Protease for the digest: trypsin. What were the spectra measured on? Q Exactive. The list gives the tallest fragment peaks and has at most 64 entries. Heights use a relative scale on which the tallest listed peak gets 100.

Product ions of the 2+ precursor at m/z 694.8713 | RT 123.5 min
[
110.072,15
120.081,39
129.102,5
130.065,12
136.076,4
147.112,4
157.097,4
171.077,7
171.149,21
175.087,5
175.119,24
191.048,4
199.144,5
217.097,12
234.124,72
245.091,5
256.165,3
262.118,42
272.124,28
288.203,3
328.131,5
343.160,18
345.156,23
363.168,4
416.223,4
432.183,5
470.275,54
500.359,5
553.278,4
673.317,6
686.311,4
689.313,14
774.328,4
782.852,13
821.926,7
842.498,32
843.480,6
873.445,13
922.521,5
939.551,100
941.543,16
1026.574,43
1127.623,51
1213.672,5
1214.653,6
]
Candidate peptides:
1. NFTSPPNMIVIR [99%]
Modifications: none
Chemical formula: C62H101N17O17S
Monoisotopic mass: 1387.7282 Da
Precursor error: -0.1 ppm
Explained intensity: 67%
Backbone bonds with an ion: 7 of 11
Stretches of unproven order: N1-F2, P6-M8, I9-V10
Identified fragments: {"939.551": "y_8", "234.124": "a_2", "470.275": "y_8 2+", "1127.623": "y_10", "1026.574": "y_9", "262.118": "b_2", "120.081": "immonium F", "842.498": "y_7", "175.119": "y_1", "345.156": "b_3-H2O", "245.091": "b_2-NH3", "922.521": "y_8-NH3", "500.359": "y_4", "432.183": "b_4-H2O", "363.168": "b_3", "553.278": "int. PPNMI", "288.203": "y_2"}